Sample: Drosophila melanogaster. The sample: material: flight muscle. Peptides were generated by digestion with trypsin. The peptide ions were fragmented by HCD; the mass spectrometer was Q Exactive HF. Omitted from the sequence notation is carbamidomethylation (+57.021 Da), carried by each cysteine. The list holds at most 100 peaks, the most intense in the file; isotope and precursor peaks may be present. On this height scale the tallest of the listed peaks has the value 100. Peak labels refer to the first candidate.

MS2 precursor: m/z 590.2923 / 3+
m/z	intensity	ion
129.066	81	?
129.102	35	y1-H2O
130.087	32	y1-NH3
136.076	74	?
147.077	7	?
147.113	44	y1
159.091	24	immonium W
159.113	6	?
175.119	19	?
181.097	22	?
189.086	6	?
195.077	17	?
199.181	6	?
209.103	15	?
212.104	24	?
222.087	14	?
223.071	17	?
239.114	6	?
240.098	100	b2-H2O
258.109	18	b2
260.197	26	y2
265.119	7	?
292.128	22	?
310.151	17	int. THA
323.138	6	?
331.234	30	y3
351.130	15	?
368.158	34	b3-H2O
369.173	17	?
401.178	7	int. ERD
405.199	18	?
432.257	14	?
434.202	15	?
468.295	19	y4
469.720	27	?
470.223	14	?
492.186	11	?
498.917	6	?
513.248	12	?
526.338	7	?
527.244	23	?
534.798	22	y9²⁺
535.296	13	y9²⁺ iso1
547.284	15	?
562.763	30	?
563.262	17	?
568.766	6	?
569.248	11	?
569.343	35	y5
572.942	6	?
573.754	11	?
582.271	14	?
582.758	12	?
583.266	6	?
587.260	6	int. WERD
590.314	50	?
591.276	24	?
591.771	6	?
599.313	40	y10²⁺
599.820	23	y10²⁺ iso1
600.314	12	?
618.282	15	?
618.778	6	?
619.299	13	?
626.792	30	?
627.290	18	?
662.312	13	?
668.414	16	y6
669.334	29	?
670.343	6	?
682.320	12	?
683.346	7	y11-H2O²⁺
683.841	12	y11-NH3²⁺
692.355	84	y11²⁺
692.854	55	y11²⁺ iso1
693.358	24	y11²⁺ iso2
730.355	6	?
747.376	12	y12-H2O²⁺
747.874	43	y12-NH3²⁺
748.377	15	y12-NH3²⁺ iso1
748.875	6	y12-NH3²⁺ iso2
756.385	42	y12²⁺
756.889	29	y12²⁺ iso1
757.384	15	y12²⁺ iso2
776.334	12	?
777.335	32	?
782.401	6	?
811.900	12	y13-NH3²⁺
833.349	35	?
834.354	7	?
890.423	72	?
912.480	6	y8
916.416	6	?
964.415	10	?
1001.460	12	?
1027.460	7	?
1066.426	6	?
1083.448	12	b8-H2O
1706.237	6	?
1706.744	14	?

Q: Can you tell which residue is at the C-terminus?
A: Lysine [K].

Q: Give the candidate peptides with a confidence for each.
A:
1. EQQWERDEVTHAIK	0.99

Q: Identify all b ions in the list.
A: b2.

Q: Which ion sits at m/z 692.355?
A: m/z: 692.355 | Ion: y11²⁺ | Description: the last 11 residues (WERDEVTHAIK), charge 2+

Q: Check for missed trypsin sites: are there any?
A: The chain stayed uncut after R6, which makes 1.

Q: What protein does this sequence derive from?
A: Large ribosomal subunit protein bL28m (mRpL28, Q9VMX0), residues 54 to 67.